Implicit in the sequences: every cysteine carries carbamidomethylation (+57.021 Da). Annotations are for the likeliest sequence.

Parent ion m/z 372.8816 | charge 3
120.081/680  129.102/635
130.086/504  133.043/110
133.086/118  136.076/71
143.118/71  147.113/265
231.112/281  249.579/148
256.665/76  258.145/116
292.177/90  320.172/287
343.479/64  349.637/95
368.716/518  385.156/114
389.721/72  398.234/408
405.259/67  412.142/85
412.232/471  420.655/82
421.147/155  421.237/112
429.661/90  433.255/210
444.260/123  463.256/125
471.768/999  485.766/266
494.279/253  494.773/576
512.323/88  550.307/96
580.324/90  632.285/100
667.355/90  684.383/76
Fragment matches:
- 120.081: immonium F
- 129.102: y1-H2O+
- 130.086: y1-NH3+
- 136.076: immonium Y
- 147.113: y1+
- 292.177: a2+
- 320.172: b2+
- 368.716: b5++
- 405.259: a3+
- 412.232: b6++
- 433.255: b3+
- 485.766: b7++
- 580.324: b4+
- 667.355: y5-NH3+
- 684.383: y5+
Proposed peptides:
  RYLFRSFK [0.99]
Modifications: none
Mass error: -0.9 ppm
Source protein: Pre-mRNA-processing-splicing factor 8 (LOC113502029, A0A7E5WFK0)
Residues: 497-504
Organism: Trichoplusia ni

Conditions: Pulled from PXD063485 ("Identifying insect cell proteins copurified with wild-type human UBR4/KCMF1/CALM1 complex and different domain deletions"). The sample was taken from Trichoplusia ni. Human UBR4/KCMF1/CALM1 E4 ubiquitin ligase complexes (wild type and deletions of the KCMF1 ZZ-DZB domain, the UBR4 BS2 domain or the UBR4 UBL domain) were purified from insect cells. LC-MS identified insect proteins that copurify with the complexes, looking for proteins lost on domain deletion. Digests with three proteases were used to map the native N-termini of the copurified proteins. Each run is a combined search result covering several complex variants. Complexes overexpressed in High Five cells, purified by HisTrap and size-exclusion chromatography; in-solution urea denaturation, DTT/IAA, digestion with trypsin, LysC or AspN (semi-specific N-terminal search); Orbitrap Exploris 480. Recorded for this sample: strain: High Five cells; material: purified recombinant human UBR4/KCMF1/CALM1 complex with copurified insect proteins; extract: HisTrap affinity and size-exclusion purification. Peptides were produced with trypsin as the protease. Mass spectrometer: Orbitrap Exploris 480. Fragmentation method: HCD.